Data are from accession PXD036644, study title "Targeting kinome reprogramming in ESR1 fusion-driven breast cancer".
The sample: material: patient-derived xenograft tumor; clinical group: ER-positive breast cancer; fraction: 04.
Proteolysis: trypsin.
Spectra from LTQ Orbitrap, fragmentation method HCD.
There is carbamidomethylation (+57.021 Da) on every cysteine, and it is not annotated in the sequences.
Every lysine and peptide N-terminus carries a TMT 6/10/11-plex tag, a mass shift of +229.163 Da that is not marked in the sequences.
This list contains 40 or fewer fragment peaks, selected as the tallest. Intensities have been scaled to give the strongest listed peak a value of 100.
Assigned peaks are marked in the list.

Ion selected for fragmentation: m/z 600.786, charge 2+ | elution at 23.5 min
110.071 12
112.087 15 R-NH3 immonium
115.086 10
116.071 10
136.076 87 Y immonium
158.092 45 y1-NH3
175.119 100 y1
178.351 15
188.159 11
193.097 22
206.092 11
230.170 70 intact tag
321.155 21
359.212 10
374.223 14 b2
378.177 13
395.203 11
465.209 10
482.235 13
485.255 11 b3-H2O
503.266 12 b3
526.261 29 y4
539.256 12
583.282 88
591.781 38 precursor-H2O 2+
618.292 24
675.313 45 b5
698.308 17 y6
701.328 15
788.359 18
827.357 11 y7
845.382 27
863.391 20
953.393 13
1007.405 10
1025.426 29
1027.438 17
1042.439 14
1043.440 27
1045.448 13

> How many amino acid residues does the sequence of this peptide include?
9 residues long.

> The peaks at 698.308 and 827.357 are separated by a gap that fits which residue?
The match is glutamate (E): gap 129.049, residue mass 129.043.

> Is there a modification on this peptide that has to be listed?
The answer is no.

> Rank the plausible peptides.
SGEGDYSTR
Reliability: fairly confident, 95%
Other possibilities: -

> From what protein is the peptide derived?
Prolyl 4-hydroxylase subunit alpha-1 (P4HA1, P13674, Homo sapiens), residues 491 to 499; it is shared, with other genes numbering 1.

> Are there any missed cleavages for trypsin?
No site was missed.

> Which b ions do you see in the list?
b2, b3 and b5.

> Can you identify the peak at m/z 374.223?
Ion b2 is the peak at m/z 374.223: the first 2 residues (SG), charge 1+.